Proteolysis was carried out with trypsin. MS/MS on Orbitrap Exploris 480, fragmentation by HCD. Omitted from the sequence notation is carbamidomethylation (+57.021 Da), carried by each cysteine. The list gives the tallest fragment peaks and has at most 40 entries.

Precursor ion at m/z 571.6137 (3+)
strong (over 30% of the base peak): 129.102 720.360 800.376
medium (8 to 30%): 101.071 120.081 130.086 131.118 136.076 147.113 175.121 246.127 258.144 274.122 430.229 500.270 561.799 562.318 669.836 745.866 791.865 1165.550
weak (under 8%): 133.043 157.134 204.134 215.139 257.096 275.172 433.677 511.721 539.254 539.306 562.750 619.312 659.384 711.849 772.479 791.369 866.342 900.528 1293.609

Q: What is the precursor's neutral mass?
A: Result 1711.819 Da; calc: (m/z − 1.00728) × 3.

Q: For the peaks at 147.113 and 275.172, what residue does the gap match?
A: The difference is 128.059, which corresponds to glutamine (Q), residue mass 128.059.

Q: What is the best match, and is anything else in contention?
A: ICTTDVERYQTAQK
Confidence: 99%
Other candidates: n/a

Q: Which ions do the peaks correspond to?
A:
y12++ 720.360
y13++ 800.376
y1-H2O 129.102
y11++ 669.836
y1 147.113
b2 274.122
y13-NH3++ 791.865
y9++ 561.799
Imm-Q 101.071
y1-NH3 130.086
a2 246.127
Imm-Y 136.076
y4-NH3 430.229
y2-NH3 258.144
y10++ 619.312
y13-H2O++ 791.369
y2 275.172
y12-NH3++ 711.849
Imm-C(cam) 133.043

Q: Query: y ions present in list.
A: y1, y2, y9, y10, y11, y12 and y13.

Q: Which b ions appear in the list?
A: b2.

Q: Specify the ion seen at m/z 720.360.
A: The ion y12++ gives the peak at m/z 720.360; it corresponds to the last 12 residues (TTDVERYQTAQK), charge 2+.

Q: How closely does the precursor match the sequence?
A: The calculated value is m/z 571.6139, and the resulting error is -0.4 ppm.